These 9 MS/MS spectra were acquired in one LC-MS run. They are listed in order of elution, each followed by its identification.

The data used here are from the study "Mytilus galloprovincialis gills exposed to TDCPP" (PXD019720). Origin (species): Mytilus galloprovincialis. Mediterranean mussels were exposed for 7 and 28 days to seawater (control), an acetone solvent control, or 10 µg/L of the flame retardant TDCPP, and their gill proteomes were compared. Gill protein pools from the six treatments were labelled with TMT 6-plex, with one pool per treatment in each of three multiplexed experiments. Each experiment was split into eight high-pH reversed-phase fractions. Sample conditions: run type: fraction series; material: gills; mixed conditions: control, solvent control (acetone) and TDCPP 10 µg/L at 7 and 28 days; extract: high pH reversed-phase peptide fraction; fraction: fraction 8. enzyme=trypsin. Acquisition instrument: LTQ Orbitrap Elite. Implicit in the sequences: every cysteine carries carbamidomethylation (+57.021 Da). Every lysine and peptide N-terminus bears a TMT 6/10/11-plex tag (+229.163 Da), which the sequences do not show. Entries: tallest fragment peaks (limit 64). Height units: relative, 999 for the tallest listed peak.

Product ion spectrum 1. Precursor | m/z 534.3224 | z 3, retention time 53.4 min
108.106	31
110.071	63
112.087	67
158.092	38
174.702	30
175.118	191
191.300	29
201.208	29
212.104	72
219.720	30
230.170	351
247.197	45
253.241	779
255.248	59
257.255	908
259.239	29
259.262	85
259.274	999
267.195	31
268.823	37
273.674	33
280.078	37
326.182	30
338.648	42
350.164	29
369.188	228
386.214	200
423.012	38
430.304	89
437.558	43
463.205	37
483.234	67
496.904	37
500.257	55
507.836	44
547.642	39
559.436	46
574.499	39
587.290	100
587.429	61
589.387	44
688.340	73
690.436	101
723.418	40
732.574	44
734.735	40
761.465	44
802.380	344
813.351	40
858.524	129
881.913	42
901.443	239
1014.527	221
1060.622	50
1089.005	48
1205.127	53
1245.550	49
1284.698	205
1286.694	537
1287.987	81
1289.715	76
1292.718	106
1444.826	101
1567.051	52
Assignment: KLVNTSNPGGR (99%)
Formula: C63[13C]8H123N19[15N]2O20
Protein match: Regulator of nonsense transcripts 1 (MGAL_10B032222, A0A8B6E947)
Taxon: Mytilus galloprovincialis
Annotated peaks:
- 112.087: immonium R-NH3
- 158.092: y(1)-NH3
- 175.118: y(1)
- 212.104: int. PGG
- 230.170: tag ion
- 369.188: y(4)-NH3
- 386.214: y(4)
- 483.234: y(5)-NH3
- 500.257: y(5)
- 507.836: b(5)^2
- 559.436: a(1)
- 587.290: y(6)
- 587.429: b(1)
- 688.340: y(7)
- 802.380: y(8)
- 901.443: y(9)
- 1014.527: y(10)

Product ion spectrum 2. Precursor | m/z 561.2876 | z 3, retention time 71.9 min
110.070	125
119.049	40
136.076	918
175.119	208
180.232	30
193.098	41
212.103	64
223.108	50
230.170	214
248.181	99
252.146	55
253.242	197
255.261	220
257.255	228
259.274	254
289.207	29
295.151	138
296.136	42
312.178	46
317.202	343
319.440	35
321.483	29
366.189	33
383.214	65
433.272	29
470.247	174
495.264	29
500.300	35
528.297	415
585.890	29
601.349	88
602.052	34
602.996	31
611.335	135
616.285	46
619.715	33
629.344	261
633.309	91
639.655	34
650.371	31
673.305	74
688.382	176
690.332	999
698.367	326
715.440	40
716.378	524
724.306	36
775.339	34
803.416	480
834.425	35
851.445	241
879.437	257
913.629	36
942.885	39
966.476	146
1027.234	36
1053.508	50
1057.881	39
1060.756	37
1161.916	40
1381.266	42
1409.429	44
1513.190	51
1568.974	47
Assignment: SPNTSYLGYSAHR (99%)
Formula: C71[13C]4H113N20[15N]O23
Protein match: Fused (MGAL_10B022898, A0A8B6E5F5)
Taxon: Mytilus galloprovincialis
Annotated peaks:
- 110.070: immonium H
- 136.076: immonium Y
- 175.119: y(1)
- 212.103: int. PN
- 230.170: tag ion
- 289.207: a(1)
- 295.151: y(2)-NH3
- 296.136: int. SAH
- 312.178: y(2)
- 317.202: b(1)
- 366.189: y(3)-NH3
- 383.214: y(3)
- 470.247: y(4)
- 500.300: a(3)
- 528.297: b(3)
- 601.349: a(4)
- 611.335: b(4)-H2O
- 616.285: y(5)-NH3
- 629.344: b(4)
- 633.309: y(5)
- 673.305: y(6)-NH3
- 688.382: a(5)
- 690.332: y(6)
- 698.367: b(5)-H2O
- 716.378: b(5)
- 803.416: y(7)
- 851.445: a(6)
- 879.437: b(6)
- 966.476: y(8)
- 1053.508: y(9)

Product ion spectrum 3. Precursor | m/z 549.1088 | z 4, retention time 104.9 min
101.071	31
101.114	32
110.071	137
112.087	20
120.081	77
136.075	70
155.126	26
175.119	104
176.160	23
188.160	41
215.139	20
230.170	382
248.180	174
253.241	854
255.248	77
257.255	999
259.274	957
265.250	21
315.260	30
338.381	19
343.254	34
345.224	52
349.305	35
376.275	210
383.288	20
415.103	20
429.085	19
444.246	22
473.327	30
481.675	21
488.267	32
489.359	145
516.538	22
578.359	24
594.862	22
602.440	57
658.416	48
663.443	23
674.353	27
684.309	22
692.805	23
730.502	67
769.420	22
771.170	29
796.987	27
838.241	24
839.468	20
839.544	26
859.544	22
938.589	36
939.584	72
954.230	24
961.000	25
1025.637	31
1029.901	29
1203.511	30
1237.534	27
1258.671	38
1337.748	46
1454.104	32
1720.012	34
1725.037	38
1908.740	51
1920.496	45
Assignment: LKNKYEQIIK (90%)
Formula: C91[13C]16H181N19[15N]4O24
Protein match: Myosin heavy chain (MGAL_10B062845, A0A8B6EPW8)
Taxon: Mytilus galloprovincialis
Annotated peaks:
- 101.071: immonium Q
- 136.075: immonium Y
- 230.170: tag ion
- 315.260: a(1)
- 343.254: b(1)
- 376.275: y(1)
- 489.359: y(2)
- 602.440: y(3)
- 730.502: y(4)
- 859.544: y(5)

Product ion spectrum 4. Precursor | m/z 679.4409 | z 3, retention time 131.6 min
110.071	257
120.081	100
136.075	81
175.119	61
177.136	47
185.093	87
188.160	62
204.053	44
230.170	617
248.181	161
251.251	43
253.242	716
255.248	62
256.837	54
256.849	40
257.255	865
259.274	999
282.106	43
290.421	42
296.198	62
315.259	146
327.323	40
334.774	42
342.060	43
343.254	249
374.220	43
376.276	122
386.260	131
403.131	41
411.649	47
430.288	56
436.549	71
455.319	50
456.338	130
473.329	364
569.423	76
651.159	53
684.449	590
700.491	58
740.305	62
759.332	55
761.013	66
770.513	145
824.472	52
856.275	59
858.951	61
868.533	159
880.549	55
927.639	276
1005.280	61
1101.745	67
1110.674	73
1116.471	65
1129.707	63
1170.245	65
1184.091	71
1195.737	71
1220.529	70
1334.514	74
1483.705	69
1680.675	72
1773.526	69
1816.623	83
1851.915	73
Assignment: IILDPSLQPKPK (99%)
Formula: C87[13C]12H169N18[15N]3O23
Protein match: Uncharacterized protein (MGAL_10B001926, A0A8B6BMU8)
Taxon: Mytilus galloprovincialis
Annotated peaks:
- 230.170: tag ion
- 315.259: a(1)
- 343.254: b(1)
- 376.276: y(1)
- 455.319: y(2)-H2O
- 456.338: b(2)
- 473.329: y(2)
- 569.423: b(3)
- 684.449: b(4)
- 868.533: b(6)
- 880.549: int. PSLQPK
- 927.639: y(4)

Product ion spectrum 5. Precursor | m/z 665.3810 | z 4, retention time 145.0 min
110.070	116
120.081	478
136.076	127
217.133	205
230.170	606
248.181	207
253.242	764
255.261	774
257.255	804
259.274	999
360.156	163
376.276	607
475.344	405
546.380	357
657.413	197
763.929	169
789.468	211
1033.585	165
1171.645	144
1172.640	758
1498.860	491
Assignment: KYRPDFNFVPFDQAVK (90%)
Formula: C118[13C]12H195N26[15N]3O30
Protein match: GDP-L-fucose synthase (MGAL_10B027456, A0A8B6CCQ1)
Taxon: Mytilus galloprovincialis
Annotated peaks:
- 120.081: immonium F
- 136.076: immonium Y
- 230.170: tag ion
- 360.156: int. PDF
- 376.276: y(1)
- 475.344: y(2)
- 546.380: y(3)
- 657.413: y(4)-NH3
- 763.929: b(8)^2
- 789.468: y(5)
- 1033.585: y(7)

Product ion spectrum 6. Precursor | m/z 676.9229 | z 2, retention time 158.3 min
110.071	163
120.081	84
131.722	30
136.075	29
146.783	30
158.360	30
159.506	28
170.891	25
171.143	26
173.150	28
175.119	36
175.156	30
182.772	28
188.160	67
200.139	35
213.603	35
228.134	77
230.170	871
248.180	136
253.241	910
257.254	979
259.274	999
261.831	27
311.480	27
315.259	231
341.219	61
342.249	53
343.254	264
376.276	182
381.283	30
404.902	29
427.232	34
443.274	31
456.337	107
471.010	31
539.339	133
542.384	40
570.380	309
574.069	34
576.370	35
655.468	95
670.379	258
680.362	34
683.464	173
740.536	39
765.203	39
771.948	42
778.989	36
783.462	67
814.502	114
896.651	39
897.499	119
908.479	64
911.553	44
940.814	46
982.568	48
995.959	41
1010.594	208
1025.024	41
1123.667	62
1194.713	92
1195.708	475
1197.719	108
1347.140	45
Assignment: LLNIMYK (99%)
Formula: C58[13C]8H111N11[15N]2O14S
Protein match: Metalloendopeptidase (MGAL_10B004152, A0A8B6E575)
Taxon: Mytilus galloprovincialis
Annotated peaks:
- 136.075: immonium Y
- 230.170: tag ion
- 315.259: a(1)
- 341.219: int. LNI
- 343.254: b(1)
- 376.276: y(1)
- 456.337: b(2)
- 539.339: y(2)
- 542.384: a(3)
- 570.380: b(3)
- 655.468: a(4)
- 670.379: y(3)
- 683.464: b(4)
- 783.462: y(4)
- 814.502: b(5)
- 897.499: y(5)
- 1010.594: y(6)

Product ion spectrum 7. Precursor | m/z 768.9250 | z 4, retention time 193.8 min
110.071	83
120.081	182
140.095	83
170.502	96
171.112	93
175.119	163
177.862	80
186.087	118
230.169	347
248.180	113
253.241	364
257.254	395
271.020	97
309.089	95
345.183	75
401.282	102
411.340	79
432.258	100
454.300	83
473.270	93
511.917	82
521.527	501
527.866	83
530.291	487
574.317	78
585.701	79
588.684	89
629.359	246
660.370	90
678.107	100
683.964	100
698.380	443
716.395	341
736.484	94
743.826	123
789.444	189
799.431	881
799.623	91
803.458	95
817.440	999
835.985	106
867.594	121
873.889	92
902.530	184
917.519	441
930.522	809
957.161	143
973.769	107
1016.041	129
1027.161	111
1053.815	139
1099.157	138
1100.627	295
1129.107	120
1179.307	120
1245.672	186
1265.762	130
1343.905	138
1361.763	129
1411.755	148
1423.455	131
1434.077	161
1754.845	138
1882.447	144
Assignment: GWGVSTIIGVAGGGQEISTRPFQLVTGR (90%)
Formula: C134[13C]4H223N38[15N]O40
Annotated peaks:
- 120.081: immonium F
- 171.112: int. IG
- 175.119: y(1)
- 186.087: int. GQ
- 230.169: tag ion
- 432.258: y(4)
- 473.270: b(2)
- 530.291: b(3)
- 629.359: b(4)
- 698.380: b(5)-H2O
- 716.395: b(5)
- 789.444: a(6)
- 799.431: b(6)-H2O
- 817.440: b(6)
- 902.530: a(7)
- 917.519: y(8)
- 930.522: b(7)
- 1100.627: b(9)

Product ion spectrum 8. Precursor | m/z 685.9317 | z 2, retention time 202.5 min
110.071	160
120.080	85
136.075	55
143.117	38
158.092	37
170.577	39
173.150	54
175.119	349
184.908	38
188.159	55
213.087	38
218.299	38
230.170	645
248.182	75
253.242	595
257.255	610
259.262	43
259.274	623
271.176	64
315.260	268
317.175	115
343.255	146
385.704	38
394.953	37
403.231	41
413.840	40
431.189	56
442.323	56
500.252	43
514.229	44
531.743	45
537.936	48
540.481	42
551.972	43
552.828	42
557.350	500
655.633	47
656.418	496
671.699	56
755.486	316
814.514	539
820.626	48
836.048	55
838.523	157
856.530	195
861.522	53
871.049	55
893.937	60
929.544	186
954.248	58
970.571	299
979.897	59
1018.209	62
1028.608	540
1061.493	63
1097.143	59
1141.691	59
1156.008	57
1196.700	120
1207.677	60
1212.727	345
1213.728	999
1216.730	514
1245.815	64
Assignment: IVDVVTNLLR (99%)
Formula: C59[13C]4H112N15[15N]O17
Annotated peaks:
- 158.092: y(1)-NH3
- 175.119: y(1)
- 230.170: tag ion
- 271.176: y(2)-NH3
- 315.260: a(1)
- 343.255: b(1)
- 442.323: b(2)
- 557.350: b(3)
- 656.418: b(4)
- 755.486: b(5)
- 814.514: y(7)
- 838.523: b(6)-H2O
- 856.530: b(6)
- 929.544: y(8)
- 970.571: b(7)
- 1028.608: y(9)

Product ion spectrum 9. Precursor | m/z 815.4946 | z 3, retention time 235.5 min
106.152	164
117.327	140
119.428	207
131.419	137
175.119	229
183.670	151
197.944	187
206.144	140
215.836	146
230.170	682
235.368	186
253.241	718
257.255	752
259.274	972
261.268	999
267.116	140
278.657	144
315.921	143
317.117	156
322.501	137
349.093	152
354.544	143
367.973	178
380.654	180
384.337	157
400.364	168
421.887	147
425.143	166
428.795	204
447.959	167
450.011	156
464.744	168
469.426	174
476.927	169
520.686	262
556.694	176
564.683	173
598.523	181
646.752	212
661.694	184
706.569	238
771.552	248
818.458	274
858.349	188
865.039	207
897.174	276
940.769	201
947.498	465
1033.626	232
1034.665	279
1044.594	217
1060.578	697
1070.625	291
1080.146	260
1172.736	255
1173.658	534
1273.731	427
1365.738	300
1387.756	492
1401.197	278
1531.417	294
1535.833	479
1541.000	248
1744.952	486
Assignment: LKPLFDVIIESCLLGIR (99%)
Formula: C108[13C]8H196N24[15N]2O28S
Protein match: Acyl-CoA dehydrogenase family member 10 (MGAL_10B017474, A0A8B6GBP5)
Taxon: Mytilus galloprovincialis
Annotated peaks:
- 175.119: y(1)
- 230.170: tag ion
- 818.458: y(7)
- 947.498: y(8)
- 1060.578: y(9)
- 1070.625: b(15)-NH3^2
- 1172.736: b(6)
- 1173.658: y(10)
- 1387.756: y(12)
- 1744.952: y(15)